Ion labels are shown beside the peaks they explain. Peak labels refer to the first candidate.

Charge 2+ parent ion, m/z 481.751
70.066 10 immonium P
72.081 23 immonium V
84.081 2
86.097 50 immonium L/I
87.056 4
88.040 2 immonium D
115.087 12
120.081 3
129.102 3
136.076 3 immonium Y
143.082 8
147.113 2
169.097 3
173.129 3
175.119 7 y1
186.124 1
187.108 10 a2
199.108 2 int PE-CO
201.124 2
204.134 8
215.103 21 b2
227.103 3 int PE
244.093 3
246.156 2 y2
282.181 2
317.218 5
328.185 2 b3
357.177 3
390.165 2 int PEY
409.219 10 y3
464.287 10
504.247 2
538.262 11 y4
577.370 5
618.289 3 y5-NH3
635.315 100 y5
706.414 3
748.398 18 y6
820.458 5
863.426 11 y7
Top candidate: VDLPEYAR (prob. 99%)
Modifications: none; Molecular formula: C43H67N11O14; Matched intensity: 76%; Backbone bonds with an ion: 7 of 7; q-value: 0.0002; Source protein: Putative subtilase family protein (NCAV_0189, A0A2K5AP55); Protein positions: 1456-1463; Protein's organism: Candidatus Nitrosocaldus

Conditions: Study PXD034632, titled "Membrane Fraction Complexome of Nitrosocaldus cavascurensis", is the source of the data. Biological source: Candidatus Nitrosocaldus cavascurensis. The study investigates the subunit composition of the archaeal ammonia monooxygenase (AMO) complex using blue-native PAGE complexome profiling of membrane protein complexes. This dataset covers the thermophilic ammonia-oxidizing archaeon Nitrosocaldus cavascurensis, grown as a bioreactor batch culture; selected gel bands from one membrane preparation were analysed by mass spectrometry. Sample conditions: material: cell membrane fraction; medium: freshwater medium with 1 mM ammonium chloride and 1 mM pyruvate; setting: bioreactor batch culture at 68 °C, pH 7.0; extract: n-dodecyl-beta-D-maltoside solubilized membrane proteins, blue-native PAGE gel bands. The peptides result from digestion with trypsin. Data were collected on Q Exactive HF. Processing: isotope clusters collapsed and converted to charge 1; other peaks left as measured.